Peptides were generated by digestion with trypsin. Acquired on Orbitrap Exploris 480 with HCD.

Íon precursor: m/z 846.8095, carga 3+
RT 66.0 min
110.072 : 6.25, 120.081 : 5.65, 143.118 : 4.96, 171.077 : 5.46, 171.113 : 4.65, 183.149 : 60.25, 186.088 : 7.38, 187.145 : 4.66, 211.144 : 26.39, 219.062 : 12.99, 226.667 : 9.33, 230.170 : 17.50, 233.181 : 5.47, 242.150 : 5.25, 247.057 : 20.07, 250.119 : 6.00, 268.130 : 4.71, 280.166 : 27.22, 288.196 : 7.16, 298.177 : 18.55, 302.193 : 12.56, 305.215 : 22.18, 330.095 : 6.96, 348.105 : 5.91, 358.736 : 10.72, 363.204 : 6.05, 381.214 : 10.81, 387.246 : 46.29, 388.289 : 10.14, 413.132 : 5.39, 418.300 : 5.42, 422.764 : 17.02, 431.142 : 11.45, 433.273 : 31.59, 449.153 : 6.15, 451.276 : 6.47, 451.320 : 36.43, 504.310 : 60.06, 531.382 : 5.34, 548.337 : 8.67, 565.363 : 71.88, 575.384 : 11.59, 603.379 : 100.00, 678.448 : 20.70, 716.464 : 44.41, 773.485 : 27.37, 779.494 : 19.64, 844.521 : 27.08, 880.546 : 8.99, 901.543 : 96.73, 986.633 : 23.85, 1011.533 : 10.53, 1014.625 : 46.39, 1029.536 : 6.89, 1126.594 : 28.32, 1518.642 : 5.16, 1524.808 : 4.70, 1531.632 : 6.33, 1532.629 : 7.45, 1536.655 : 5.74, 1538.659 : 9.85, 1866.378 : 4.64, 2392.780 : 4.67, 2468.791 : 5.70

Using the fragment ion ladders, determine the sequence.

With a charge of 3+, the precursor at m/z 846.8095 amounts to 2537.407 Da as a neutral molecule.

For the y series, read from the C-terminus and start from water plus a proton (19.018):
y1 451.320: +432.302 = K(+304.21)
y2 565.363: +114.043 = N
y3 678.448: +113.085 = L/I
y4 779.494: +101.046 = T
y5 880.546: +101.052 = T
y6 1029.536: +148.990 = C(+45.99)
y7 1126.594: +97.058 = P
y ion 1524.808: +398.214 = an open gap
Interval from the last y ion to the full peptide (MH+): 1013.61 = an open gap

b fragments, read from the N-terminus, starting with one proton (1.007):
b1 433.273: +432.266 = Q with the terminal +304.21
b2 504.310: +71.037 = A
b3 603.379: +99.069 = V
b4 716.464: +113.085 = L/I
b5 773.485: +57.021 = G
b6 844.521: +71.036 = A
b7 901.543: +57.022 = G
b8 1014.625: +113.082 = L/I

These steps get as far as [TMTpro]-QAVLGAGL[398.214]PC[Methylthio]TTLNK[TMTpro], leaving the gaps open. L is written for L/I.

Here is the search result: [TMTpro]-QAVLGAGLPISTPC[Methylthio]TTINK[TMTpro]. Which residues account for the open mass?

The gap of 398.214 is PIST, calculated 398.217.
Its calculated mass is 2537.421 Da, and the precursor gives 2537.407.

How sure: very high
Labelled peaks: b3 603.379 | b7 901.543 | y2 565.363 | int. LP-CO 183.149 | b2 504.310 | b8 1014.625 | b4 716.464 | y1 451.320 | b1 433.273 | y7 1126.594 | b5 773.485 | int. PIS-H2O 280.166 | b6 844.521 | int. LP 211.144 | a8 986.633 | whole tag 305.215 | y3 678.448 | int. PC[Methylthio] 247.057 | y4 779.494 | int. PIS 298.177 | int. PC[Methylthio]-CO 219.062 | a3 575.384 | y6-H2O 1011.533 | y5 880.546 | y2-NH3 548.337 | int. GAG 186.088 | int. TPC[Methylthio]-H2O 330.095 | y6 1029.536 | int. TPC[Methylthio]T 449.153 | int. TPC[Methylthio] 348.105 | int. LGA 242.150 | int. AV-CO 143.118 | y11 1524.808 | int. AV 171.113